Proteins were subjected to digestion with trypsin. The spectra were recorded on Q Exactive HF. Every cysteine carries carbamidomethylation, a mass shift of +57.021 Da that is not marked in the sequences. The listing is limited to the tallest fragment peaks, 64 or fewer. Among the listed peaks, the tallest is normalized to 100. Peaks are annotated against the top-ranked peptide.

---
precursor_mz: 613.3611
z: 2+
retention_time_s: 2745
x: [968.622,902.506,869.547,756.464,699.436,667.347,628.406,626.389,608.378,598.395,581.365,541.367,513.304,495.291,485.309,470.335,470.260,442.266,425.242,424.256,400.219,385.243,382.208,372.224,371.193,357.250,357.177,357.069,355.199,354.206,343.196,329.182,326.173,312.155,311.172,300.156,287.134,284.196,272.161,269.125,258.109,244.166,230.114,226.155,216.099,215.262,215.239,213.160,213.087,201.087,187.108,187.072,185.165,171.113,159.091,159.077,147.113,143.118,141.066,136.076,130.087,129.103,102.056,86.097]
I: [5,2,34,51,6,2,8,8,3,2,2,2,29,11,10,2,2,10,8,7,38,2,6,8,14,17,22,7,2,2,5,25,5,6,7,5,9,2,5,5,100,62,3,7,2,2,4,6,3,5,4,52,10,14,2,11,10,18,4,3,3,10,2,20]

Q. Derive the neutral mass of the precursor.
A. Taking the proton mass 1.00728 off the m/z and then multiplying by 2 gives 1224.708 Da.

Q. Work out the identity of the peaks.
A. [(258.109, "b3"), (244.166, "y2"), (187.072, "b2"), (756.464, "y8"), (869.547, "y9"), (329.182, "a4"), (357.177, "b4"), (86.097, "imm. L/I"), (143.118, "internal-AV-CO"), (357.250, "y3"), (171.113, "internal-AV"), (159.077, "a2"), (147.113, "y1"), (129.103, "y1-H2O"), (442.266, "a5"), (185.165, "internal-VL-CO"), (287.134, "internal-GASA"), (628.406, "y6"), (226.155, "y2-H2O"), (699.436, "y7"), (213.160, "internal-VL"), (272.161, "internal-SAI"), (300.156, "internal-EAV"), (343.196, "internal-ASAI"), (201.087, "internal-EA"), (968.622, "y10"), (230.114, "a3"), (130.087, "y1-NH3"), (470.260, "b5"), (102.056, "imm. E"), (216.099, "internal-GAS"), (470.335, "y4"), (541.367, "y5"), (385.243, "internal-SAII"), (284.196, "internal-AVL"), (667.347, "b8-H2O")]

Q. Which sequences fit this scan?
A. GEAVLGASAIIPK
Confidence in the match: 99%

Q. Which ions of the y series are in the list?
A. y1, y2, y3, y4, y5, y6, y7, y8, y9 and y10.

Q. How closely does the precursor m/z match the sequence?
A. The calculated m/z is 613.3612, so the error is -0.1 ppm.

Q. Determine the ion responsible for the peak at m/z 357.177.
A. The signal at m/z 357.177 is annotated b4: the first 4 residues (GEAV), charge 1+.